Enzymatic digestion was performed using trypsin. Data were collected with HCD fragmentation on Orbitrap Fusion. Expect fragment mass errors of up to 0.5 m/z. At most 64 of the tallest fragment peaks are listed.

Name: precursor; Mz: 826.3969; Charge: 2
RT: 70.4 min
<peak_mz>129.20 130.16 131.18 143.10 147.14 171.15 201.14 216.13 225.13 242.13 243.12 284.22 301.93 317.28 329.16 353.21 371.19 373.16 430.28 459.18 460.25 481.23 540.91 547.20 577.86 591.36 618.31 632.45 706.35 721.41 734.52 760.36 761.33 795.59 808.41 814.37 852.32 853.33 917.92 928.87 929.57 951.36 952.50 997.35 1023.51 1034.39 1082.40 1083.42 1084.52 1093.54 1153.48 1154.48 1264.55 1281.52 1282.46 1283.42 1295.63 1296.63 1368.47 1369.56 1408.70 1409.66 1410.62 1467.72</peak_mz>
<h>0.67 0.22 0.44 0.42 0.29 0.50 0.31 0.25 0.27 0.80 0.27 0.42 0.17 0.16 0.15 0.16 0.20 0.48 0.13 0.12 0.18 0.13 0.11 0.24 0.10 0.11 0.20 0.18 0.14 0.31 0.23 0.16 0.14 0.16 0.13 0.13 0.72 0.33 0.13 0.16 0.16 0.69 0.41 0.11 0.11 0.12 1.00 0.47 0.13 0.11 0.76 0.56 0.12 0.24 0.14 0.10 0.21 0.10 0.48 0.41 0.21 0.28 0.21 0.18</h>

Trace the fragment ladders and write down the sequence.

The uncharged mass of the precursor at m/z 826.3969 (2+) is 1650.779 Da.

The y ladder begins at 19.018 (water plus a proton) and is read from the C-terminus:
y1 147.14: +128.12 = K/Q
y3 373.16: +226.02 = maybe E + P, or L/I + L/I; order not shown
y4 460.25: +87.09 = S
y5 547.20: +86.95 = S
y6 618.31: +71.11 = A
y7 721.41: +103.10 = C
y8 852.32: +130.91 = M
y9 951.36: +99.04 = V
y10 1082.40: +131.04 = M
y11 1153.48: +71.08 = A
y12 1281.52: +128.04 = K/Q
y13 1368.47: +86.95 = S
What is left from the last y ion to MH+: 283.32 = maybe P + W; order not shown

Reading from the N-terminal end, the b series starts at a proton (1.007):
b2 171.15: +170.14 = maybe A + V, or G + L/I; order not shown
b3 284.22: +113.07 = L/I
b4 371.19: +86.97 = S
b 1034.39: +663.20 = residues not identified by this step

From these steps alone: <gap 170.14>LS(K/Q)AMVMCASS<gap 226.02>(K/Q). Any L could be I.

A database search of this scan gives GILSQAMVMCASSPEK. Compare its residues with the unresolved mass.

170.14 = GI (calculated 170.106)
226.02 = PE (calculated 226.095)
Whole peptide: calculated 1650.778 Da, measured 1650.779.

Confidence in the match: 99%
Matched peaks: a_2 143.10 | y_1 147.14 | b_2 171.15 | b_3 284.22 | b_4-H2O 353.21 | b_4 371.19 | y_3 373.16 | y_4 460.25 | b_5-H2O 481.23 | y_5 547.20 | y_6 618.31 | y_7 721.41 | y_8 852.32 | y_8 isotope 853.33 | y_9 951.36 | y_9 isotope 952.50 | b_10 1034.39 | y_10 1082.40 | y_10 isotope 1083.42 | y_11 1153.48 | y_11 isotope 1154.48 | y_12-NH3 1264.55 | y_12 1281.52 | y_12 isotope 1282.46 | y_13 1368.47 | y_13 isotope 1369.56